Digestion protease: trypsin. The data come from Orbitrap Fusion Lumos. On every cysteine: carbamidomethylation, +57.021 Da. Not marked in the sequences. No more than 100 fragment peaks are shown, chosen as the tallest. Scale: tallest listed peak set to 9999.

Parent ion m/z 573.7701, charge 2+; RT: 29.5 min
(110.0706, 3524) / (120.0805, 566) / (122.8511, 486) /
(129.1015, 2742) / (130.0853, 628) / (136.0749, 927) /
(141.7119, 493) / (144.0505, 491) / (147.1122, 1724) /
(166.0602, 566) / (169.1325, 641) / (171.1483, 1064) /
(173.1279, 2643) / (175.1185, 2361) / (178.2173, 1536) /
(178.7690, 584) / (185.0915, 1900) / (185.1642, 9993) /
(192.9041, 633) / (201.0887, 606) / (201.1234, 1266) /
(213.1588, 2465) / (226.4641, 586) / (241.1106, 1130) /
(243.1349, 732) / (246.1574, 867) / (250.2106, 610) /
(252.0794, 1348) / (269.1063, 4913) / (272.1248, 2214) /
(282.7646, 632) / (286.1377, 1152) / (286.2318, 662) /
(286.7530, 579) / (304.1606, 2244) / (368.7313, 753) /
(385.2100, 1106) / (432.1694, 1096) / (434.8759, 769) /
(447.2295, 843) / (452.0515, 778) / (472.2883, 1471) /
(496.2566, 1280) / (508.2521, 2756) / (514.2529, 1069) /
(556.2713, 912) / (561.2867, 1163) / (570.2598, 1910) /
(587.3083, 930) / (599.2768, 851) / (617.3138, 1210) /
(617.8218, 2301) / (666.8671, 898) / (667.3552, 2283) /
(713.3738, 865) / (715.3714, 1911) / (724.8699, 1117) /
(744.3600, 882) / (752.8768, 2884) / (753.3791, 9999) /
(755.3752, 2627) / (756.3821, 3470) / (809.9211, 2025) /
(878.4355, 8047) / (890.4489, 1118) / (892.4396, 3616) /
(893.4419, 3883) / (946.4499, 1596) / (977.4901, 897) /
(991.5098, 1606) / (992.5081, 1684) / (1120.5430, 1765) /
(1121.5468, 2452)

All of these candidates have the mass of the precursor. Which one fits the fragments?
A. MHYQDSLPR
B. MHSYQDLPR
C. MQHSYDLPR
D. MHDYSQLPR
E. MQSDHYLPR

The answer is MHYQDSLPR, option A. In terms of matched b and y ions, the counts are 8 for A, 4 for B, 2 for C, 4 for D and 2 for E.

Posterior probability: 0.99
Annotated peaks: y1 = 175.1185, y4 = 472.2883, y5 = 587.3083, y6 = 715.3714, y7 = 878.4355, y8^2+ = 508.2521, b2 = 269.1063, b3 = 432.1694, a2 = 241.1106, imm. H = 110.0706, imm. Y = 136.0749